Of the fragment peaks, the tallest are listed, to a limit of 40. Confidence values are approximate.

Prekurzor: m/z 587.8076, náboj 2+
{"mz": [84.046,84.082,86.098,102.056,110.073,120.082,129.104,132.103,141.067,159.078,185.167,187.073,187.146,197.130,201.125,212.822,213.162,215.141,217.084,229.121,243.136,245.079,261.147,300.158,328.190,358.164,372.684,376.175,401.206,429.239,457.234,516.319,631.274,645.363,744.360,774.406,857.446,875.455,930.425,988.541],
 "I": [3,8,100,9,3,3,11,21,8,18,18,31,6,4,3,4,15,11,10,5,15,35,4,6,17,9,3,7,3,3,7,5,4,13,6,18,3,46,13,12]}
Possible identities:
1. GEITEERDIL (99%)
Chemical formula: C49H83N13O20
Error: +11.0 ppm
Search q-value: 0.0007
Source protein: Calcium-binding and coiled-coil domain-containing protein 1 (CALCOCO1, Q9P1Z2)
Position in protein: 210-219
Taxon: Homo sapiens
Stretches of unproven order: G1-E2, R7-D8
Peak annotations:
132.103 → y1
516.319 → y4
645.363 → y5
774.406 → y6
875.455 → y7
988.541 → y8
187.073 → b2
300.158 → b3
401.206 → b4
930.425 → b8
857.446 → y7-H2O
159.078 → a2
187.146 → internal IT-CO
197.130 → internal IT-H2O
201.125 → internal DI-CO
215.141 → internal IT
229.121 → internal DI
243.136 → internal EI
84.046 → imm. E-H2O
86.098 → imm. L/I
102.056 → imm. E

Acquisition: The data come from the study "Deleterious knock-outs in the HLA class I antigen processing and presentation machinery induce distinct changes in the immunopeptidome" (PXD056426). Sample: Homo sapiens. Sample conditions: strain: HAP1; material: cultured cells; extract: HLA class I immunopeptides (W6/32 immunoprecipitation). Prep note: protease digestion skipped. Acquisition: HCD on Q Exactive HF.